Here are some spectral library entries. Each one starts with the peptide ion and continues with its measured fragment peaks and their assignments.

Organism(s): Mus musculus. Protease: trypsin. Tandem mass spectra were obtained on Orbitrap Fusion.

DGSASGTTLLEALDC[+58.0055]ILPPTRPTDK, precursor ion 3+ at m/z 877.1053
911.494 999 y_8
1150.593 448 y_21^2 13C
1107.079 364 y_20^2 13C
173.454 307
242.077 276 b_3-H2O
1150.097 254 y_21^2
1106.580 241 y_20^2
260.088 188 b_3
456.253 169 y_8^2
920.980 158 y_16^2 13C
1027.547 157 y_18^2
313.115 139 b_4-H2O
1129.834 125
1024.564 121 y_9
920.478 111 y_16^2
1185.618 111 y_22^2
1078.076 99 y_19^2
824.084 97
1129.521 86
1527.782 86
814.437 77 y_7
765.388 76
1413.686 73 y_12
418.159 67 b_5
460.239 65 y_4
400.146 64 b_5-H2O
1130.489 63
173.056 62 b_2
1598.821 62
355.128 60
808.079 59
977.026 59 y_17^2
412.143 57
481.364 56
863.945 54 y_15^2
558.218 52 b_7-H2O
173.474 50
232.093 50 a_3
799.931 50
512.796 47 y_9^2
255.134 45
366.357 44
Confidence: confident